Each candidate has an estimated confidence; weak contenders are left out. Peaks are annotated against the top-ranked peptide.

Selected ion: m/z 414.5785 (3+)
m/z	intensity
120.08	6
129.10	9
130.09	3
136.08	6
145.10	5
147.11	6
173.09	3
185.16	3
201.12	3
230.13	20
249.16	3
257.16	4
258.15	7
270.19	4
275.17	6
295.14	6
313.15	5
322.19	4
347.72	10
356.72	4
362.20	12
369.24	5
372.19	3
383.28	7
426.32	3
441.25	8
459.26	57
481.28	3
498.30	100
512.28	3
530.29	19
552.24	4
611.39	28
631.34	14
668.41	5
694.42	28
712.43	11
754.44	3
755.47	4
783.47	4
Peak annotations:
129.10: y1-H2O
130.09: y1-NH3
147.11: y1
173.09: y3-NH3 2+
230.13: y4 2+
257.16: y2-H2O
258.15: y2-NH3
270.19: b2
275.17: y2
295.14: internal-PSQ-H2O
313.15: internal-PSQ
347.72: b6-H2O 2+
356.72: b6 2+
362.20: y3
383.28: b3
441.25: y4-H2O
459.26: y4
481.28: b4-NH3
498.30: b4
512.28: y5-H2O
530.29: y5
611.39: b5
631.34: y6
694.42: b6-H2O
712.43: b6
755.47: a7
783.47: b7
Likeliest peptide: RLIDITAPSQK - 99%
PTMs: none | Bond coverage: 9 of 10 | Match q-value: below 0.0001 | Taxon: Enterocloster citroniae | Precursor neutral mass: 1240.714 Da | Order not fixed by the main ion series: R1-L2

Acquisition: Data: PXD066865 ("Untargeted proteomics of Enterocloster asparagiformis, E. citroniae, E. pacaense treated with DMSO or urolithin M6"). Conditions of this sample: material: cell lysate; treatment: vehicle (DMSO); time: 4 h. The enzyme used for digestion was trypsin. The instrument was Orbitrap Fusion.